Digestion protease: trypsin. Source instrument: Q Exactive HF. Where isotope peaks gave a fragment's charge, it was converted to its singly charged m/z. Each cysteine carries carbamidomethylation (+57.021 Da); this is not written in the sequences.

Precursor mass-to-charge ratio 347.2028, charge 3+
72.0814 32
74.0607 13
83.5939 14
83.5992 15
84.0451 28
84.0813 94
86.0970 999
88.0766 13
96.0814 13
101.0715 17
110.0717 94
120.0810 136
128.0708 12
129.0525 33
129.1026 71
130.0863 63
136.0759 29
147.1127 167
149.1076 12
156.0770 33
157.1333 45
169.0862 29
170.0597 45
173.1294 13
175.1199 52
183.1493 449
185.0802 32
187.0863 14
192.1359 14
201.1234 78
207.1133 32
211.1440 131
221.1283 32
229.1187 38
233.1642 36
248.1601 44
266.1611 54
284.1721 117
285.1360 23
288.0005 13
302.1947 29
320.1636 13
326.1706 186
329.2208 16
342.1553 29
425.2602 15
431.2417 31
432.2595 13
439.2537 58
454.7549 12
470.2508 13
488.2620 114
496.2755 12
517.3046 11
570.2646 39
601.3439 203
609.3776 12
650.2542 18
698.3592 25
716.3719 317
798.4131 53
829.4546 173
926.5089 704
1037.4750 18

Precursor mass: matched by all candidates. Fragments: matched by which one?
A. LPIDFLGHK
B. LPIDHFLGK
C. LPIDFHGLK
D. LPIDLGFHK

D = LPIDLGFHK. Tally of matched b and y ions: 9 for A, 8 for B, 8 for C and 11 for D.

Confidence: 99%
Peak identities: 74.0607 is y1^2, 84.0813 is imm(K-17), 86.0970 is imm(L/I), 110.0717 is imm(H), 120.0810 is imm(F), 129.1026 is y1-18, 130.0863 is y1-17, 147.1127 is y1, 183.1493 is a2, 201.1234 is ID-28 internal, 211.1440 is b2, 229.1187 is ID internal, 266.1611 is y2-18, 284.1721 is y2, 285.1360 is FH internal, 326.1706 is PID internal, 342.1553 is GFH internal, 431.2417 is y3, 439.2537 is b4, 454.7549 is y8-18^2, 470.2508 is y4-18, 488.2620 is y4, 496.2755 is PIDLG internal, 601.3439 is y5, 698.3592 is y6-18, 716.3719 is y6, 829.4546 is y7, 926.5089 is y8